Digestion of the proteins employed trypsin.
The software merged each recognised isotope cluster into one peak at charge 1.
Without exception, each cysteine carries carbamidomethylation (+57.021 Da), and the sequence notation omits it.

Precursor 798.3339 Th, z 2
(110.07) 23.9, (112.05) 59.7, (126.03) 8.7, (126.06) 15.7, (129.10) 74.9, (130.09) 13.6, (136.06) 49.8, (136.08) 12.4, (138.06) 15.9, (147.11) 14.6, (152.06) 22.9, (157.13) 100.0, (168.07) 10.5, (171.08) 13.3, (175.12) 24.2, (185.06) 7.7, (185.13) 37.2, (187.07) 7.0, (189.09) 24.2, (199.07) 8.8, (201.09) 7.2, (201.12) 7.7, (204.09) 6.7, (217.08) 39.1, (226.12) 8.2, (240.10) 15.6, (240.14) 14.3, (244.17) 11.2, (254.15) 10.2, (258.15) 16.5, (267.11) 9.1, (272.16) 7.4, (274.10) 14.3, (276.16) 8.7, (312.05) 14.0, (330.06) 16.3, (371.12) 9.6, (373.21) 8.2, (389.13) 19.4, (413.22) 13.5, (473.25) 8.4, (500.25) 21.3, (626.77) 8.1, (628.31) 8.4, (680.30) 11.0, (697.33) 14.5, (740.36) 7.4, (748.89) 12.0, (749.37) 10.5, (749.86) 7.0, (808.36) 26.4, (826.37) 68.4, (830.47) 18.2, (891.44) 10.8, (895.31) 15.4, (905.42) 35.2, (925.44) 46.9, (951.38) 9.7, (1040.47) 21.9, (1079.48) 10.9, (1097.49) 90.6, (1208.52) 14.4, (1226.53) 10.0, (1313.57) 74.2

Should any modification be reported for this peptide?
Yes, namely phosphorylation on S9.

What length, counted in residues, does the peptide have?
14 residues.

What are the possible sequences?
AISEGDVES(+79.97)QSHEK
Confidence: 99%

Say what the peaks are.
110.07 immonium H
129.10 y_1-H2O
130.09 y_1-NH3
147.11 y_1
157.13 a_2
185.13 b_2
187.07 internal-EG
189.09 internal-SE-CO
199.07 internal-SE-H2O
201.12 internal-IS
217.08 internal-SE
244.17 a_3
254.15 b_3-H2O
258.15 y_2-H2O
267.11 internal-HE
272.16 b_3
274.10 internal-SEG
276.16 y_2
389.13 internal-SEGD
413.22 y_3
500.25 y_4
628.31 y_5
697.33 y_6-H3PO4
826.37 y_7-H3PO4
925.44 y_8-H3PO4
1040.47 y_9-H3PO4
1097.49 y_10-H3PO4
1226.53 y_11-H3PO4
1313.57 y_12-H3PO4

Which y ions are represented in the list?
y1, y2, y3, y4 and y5.

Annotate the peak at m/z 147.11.
m/z: 147.11 | Ion: y_1 | Description: the last residue (K), charge 1+